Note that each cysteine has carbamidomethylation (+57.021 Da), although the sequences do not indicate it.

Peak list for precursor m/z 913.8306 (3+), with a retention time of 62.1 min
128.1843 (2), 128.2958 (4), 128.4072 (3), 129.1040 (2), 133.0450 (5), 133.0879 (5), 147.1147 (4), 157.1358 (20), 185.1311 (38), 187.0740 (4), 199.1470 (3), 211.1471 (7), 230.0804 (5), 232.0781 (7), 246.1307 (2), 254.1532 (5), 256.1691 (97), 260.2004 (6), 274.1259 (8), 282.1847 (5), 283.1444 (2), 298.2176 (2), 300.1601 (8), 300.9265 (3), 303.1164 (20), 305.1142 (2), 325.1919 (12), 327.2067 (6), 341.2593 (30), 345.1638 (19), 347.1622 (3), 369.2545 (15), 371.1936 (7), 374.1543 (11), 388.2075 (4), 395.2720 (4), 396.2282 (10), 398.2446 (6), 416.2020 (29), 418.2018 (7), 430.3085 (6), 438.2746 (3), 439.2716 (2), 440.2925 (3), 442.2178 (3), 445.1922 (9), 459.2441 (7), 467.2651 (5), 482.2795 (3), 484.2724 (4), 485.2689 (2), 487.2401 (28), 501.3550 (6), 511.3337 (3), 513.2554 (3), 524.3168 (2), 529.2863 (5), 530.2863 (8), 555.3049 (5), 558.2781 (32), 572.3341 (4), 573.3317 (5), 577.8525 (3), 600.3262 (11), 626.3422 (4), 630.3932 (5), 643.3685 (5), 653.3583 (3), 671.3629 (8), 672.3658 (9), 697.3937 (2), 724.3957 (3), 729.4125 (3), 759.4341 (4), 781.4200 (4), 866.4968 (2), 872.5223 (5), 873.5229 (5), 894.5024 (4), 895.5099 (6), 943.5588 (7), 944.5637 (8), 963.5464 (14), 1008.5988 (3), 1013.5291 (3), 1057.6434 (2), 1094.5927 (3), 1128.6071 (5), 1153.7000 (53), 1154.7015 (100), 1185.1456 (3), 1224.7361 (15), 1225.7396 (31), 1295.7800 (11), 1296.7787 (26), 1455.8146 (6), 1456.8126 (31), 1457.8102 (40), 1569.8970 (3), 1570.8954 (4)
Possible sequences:
- GELALNVQQNHSIQLMPAIQYLMK, strong
Calculated mass: 2738.4248 Da
Error: +16.5 ppm
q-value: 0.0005
Precursor neutral mass: 2738.470 Da
Order not fixed by the main ion series: G1-E2, N6-V7, Q8-L15, A18-M23
Identified fragments:
- 129.1040: y1-H2O
- 147.1147: y1
- 187.0740: b2
- 300.1601: b3
- 371.1936: b4
- 482.2795: y8++
- 697.3937: b7
- 759.4341: y13-H2O++
- 866.4968: y7
- 963.5464: y8
- 1013.5291: y17-NH3++
- 1094.5927: y9
- 1128.6071: y19++
- 1185.1456: y20++

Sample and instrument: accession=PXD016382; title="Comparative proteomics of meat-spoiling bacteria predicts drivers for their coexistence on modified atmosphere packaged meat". Proteins were digested with trypsin. The peptide ions were fragmented by HCD; the mass spectrometer was Q Exactive HF-X.